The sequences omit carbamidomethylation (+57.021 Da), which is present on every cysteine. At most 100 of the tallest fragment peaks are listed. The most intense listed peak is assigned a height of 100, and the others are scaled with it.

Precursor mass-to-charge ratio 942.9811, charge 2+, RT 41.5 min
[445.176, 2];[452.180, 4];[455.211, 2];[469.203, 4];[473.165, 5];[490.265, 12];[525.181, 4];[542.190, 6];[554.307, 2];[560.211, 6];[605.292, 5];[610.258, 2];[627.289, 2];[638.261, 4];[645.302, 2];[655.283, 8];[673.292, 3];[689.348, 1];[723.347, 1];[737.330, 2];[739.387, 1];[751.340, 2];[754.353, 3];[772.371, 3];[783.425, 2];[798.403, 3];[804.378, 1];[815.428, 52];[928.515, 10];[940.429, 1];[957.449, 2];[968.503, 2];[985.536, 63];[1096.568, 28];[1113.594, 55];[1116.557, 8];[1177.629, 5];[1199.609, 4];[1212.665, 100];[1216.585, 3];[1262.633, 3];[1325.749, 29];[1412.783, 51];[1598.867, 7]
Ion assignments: y11 (1212.665); y9 (985.536); y10 (1113.594); y7 (815.428); y13 (1412.783); y12 (1325.749); y10-NH3 (1096.568); y4 (490.265); y8 (928.515); b6-H2O (655.283); y14 (1598.867); b5 (560.211); y5 (605.292); b6 (673.292); b7-H2O (754.353); y7-NH3 (798.403); b7 (772.371); y9-NH3 (968.503); a6 (645.302); b9 (957.449); b9-NH3 (940.429)
Likeliest peptide: NGDWSIVQGLPIDEVSR
Conf.: almost certain, 99%
PTMs: none; Monoisotopic mass: 1883.9377 Da; Mass error: +5.3 ppm; Share of listed intensity explained: 87%; Backbone bonds with an ion: 10 of 16; Neutral mass: 1883.948 Da; Residues the ladder does not order: N1-D3, P11-I12, E14-R17

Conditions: The sample under study is from Arabidopsis thaliana. The sample: strain: Col-0; time: 2.5 weeks growth; medium: soil, 16 hour photoperiod. Enzyme: trypsin. Instrument for these spectra: Q Exactive.